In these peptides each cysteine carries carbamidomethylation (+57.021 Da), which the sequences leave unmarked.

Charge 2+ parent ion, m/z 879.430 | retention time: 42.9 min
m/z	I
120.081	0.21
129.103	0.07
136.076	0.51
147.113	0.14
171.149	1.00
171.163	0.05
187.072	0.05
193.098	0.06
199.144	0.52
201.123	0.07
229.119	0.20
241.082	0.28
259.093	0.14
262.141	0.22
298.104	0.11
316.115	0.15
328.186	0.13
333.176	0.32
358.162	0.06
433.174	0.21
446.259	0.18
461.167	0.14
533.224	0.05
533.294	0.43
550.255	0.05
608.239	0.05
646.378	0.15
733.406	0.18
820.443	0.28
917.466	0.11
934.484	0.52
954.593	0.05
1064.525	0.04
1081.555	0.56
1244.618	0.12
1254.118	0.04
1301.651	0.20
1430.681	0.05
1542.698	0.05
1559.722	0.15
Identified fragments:
y_1 +K: 147.113
y_2 +D: 262.141
y_3 +A: 333.176
y_4 +L: 446.259
y_5 +S: 533.294
y_6 +L: 646.378
y_7 +S: 733.406
y_8 +S: 820.443
y_9 +N: 934.484
y_10 +F: 1081.555
y_11 +Y: 1244.618
y_12 +G: 1301.651
y_13 +E: 1430.681
y_14 +E: 1559.722
b_2 +VV: 199.144
b_3 +E: 328.186
y_1-H2O: 129.103
y_9-NH3: 917.466
y_10-NH3: 1064.525
y_14-NH3: 1542.698
a_2: 171.149
int EG: 187.072
int SL: 201.123
int VE: 229.119
int EE-H2O: 241.082
int EE: 259.093
int EEG-H2O: 298.104
int EEG: 316.115
int VEE: 358.162
imm. F: 120.081
imm. Y: 136.076
First choice: VVEEGYFNSSLSLADK
Assignment confidence: 99%
Runners-up: none
Mods: none
Elemental formula: C78H120N18O28
Intensity explained: 91%
Bond coverage: 14 of 15
Residues the ladder does not order: none

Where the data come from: Source species: Homo sapiens. Frag. method: HCD.